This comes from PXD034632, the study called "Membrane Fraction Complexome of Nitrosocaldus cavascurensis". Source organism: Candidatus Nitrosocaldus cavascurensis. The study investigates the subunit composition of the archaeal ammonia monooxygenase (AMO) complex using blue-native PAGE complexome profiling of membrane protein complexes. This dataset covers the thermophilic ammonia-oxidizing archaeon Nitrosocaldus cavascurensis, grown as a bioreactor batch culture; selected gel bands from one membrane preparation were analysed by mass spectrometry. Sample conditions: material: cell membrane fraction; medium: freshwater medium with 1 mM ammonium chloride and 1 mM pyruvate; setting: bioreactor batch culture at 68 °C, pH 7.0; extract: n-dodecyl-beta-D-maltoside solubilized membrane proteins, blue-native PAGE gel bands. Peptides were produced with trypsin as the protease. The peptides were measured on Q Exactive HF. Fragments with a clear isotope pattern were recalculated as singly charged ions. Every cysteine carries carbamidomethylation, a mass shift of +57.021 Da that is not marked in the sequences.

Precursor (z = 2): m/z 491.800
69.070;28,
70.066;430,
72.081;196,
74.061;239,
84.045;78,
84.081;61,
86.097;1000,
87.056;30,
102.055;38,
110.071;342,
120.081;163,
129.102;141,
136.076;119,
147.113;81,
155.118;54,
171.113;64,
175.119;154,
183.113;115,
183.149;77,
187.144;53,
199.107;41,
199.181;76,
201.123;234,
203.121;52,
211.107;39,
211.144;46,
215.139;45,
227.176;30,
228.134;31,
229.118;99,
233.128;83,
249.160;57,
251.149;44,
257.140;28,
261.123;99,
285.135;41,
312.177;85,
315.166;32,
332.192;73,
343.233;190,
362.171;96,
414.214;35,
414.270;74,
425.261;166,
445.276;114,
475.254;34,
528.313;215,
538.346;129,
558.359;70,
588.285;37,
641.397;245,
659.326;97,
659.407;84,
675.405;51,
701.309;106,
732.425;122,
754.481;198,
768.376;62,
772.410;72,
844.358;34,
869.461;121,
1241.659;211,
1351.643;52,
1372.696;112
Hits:
- EVIINAPVK	99%
Modified residues: none | Elemental formula: C45H79N11O13 | Theoretical neutral mass: 981.5859 Da | Intensity explained: 47% | Bond coverage: 6 of 8 | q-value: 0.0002 | Protein match: Putative polyketide cyclase/dehydrase (NCAV_1575, A0A2K5ASV8) | Protein positions: 7-15 | Observed mass: 981.585 Da
Ion assignments: y1 +K (147.113) | y3 +PV (343.233) | y4 +A (414.270) | y5 +N (528.313) | y6 +I (641.397) | y7 +I (754.481) | b2 +EV (229.118) | y1-H2O (129.102) | b2-H2O (211.107) | a1 (102.055) | a2 (201.123) | II-CO internal (199.181) | II internal (227.176) | IN internal (228.134) | imm. P (70.066) | imm. V (72.081) | imm. E-H2O (84.045) | imm. K-NH3 (84.081) | imm. L/I (86.097) | imm. N (87.056)